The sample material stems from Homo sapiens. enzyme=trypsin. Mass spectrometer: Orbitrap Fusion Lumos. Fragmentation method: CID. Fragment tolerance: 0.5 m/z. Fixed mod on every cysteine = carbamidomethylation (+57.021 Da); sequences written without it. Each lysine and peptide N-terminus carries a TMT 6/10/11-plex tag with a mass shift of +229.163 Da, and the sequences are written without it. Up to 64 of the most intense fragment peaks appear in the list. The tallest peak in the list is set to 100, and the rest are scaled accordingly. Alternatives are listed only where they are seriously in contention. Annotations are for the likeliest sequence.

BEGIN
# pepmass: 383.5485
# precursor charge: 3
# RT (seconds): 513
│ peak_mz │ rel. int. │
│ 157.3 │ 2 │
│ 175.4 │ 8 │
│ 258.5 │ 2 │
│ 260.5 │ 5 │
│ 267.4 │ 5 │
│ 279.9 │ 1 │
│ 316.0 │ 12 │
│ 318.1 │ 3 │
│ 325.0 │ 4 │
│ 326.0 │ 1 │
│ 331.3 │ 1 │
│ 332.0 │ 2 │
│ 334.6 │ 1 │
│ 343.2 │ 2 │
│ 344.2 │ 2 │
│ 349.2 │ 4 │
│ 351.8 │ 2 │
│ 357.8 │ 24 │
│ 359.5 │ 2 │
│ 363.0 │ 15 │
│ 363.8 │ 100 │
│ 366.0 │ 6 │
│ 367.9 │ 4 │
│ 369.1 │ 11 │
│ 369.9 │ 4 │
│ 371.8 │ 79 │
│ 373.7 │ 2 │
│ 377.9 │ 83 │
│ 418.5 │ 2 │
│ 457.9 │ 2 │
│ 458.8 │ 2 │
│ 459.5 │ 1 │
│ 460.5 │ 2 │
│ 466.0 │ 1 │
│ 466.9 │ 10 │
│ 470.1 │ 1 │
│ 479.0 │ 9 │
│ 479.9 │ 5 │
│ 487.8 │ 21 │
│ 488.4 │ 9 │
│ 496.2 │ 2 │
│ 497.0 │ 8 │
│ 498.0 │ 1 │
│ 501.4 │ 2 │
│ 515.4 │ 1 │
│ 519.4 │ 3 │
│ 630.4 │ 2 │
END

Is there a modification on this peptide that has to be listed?
No, there is none to report.

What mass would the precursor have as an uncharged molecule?
1147.624 Da, the result of (m/z minus 1.00728) times 3.

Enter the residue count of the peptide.
Number of residues: 7.

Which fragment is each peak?
y1 +R at 175.4, y3 +SR at 418.5, y4 +T at 519.4, y4²⁺ at 260.5, y5²⁺ +D at 318.1, b3²⁺ +ERD at 316.0, b6²⁺ +TSR at 487.8, b6-H2O²⁺ at 479.0, parent-H2O³⁺ at 377.9

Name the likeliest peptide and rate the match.
1. ERDTSRR, 95%

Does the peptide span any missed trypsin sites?
2, located after R2 and R6.